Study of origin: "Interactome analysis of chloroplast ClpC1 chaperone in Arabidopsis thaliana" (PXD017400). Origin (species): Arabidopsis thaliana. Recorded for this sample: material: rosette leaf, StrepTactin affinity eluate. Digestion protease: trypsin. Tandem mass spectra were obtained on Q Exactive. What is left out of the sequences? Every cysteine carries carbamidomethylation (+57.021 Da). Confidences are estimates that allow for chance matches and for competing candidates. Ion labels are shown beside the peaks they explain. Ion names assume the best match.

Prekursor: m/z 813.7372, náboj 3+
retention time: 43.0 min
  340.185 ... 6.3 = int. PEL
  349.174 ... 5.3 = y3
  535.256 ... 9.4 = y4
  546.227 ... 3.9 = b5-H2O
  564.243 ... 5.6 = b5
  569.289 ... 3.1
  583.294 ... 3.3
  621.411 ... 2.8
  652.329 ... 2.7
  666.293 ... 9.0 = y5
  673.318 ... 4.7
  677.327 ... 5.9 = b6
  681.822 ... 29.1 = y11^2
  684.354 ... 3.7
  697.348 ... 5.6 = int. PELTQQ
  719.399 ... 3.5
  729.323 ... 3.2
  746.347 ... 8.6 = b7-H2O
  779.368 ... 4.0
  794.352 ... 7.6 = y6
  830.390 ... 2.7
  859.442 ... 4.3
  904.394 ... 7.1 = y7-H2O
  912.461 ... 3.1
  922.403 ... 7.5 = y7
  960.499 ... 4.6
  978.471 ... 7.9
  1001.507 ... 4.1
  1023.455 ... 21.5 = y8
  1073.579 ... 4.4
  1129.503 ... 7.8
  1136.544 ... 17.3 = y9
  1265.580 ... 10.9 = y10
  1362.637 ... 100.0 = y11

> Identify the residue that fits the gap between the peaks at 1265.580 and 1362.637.
Observed 97.057, residue mass 97.053, matched to proline (P).

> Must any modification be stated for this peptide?
No modifications to list.

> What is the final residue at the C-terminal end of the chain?
Lysine, i.e. K.

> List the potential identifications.
GSQQYISLTVPELTQQMWDSK
Confidence in the match: 99%

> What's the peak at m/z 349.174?
The peak at m/z 349.174 is assigned to y3, which represents the last 3 residues (DSK), charge 1+.

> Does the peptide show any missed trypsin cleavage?
Zero.

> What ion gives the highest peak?
The ion y11 gives the peak at m/z 1362.637; it corresponds to the last 11 residues (PELTQQMWDSK), charge 1+.

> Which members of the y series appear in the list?
y3, y4, y5, y6, y7, y8, y9, y10 and y11.